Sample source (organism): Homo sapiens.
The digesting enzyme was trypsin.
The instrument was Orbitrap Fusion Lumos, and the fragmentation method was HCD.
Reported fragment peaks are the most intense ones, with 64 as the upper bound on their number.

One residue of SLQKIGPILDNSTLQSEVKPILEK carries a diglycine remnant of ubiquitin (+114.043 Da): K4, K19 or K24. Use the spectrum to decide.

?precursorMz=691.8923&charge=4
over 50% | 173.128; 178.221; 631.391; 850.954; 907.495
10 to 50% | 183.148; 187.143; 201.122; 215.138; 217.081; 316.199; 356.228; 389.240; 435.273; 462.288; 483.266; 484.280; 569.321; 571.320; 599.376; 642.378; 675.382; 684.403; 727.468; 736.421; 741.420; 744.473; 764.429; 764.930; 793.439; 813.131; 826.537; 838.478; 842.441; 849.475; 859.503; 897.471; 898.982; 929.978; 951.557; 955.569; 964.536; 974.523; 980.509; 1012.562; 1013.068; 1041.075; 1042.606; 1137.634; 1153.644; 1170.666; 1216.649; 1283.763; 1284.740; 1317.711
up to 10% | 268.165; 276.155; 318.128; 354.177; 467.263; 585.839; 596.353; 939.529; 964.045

Compatible with y15^2+ at 850.954, y16^2+ at 907.495 and y9 at 1042.606: K4. Not compatible: K19. K4 accounts for y15^2+ at 850.954, y16^2+ at 907.495 and y9 at 1042.606, which K24 cannot do. The site is K4: SLQK[GG]IGPILDNSTLQSEVKPILEK.

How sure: 99%
Assignments:
mz,ion
276.155,y2
389.240,y3
599.376,y5
727.468,y6
826.537,y7
955.569,y8
1042.606,y9
1170.666,y10
585.839,y10^2+
1283.763,y11
642.378,y11^2+
736.421,y13^2+
793.439,y14^2+
850.954,y15^2+
907.495,y16^2+
964.045,y17^2+
1012.562,y18^2+
675.382,y18^3+
1041.075,y19^2+
201.122,b2
571.320,b4
684.403,b5
741.420,b6
838.478,b7
951.557,b8
1153.644,y10-NH3
842.441,y15-NH3^2+
898.982,y16-NH3^2+
173.128,a2
187.143,int TL-CO
215.138,int TL
217.081,int SE
268.165,int IGP
356.228,int K[GG]I
1013.068,y18^2+ 13C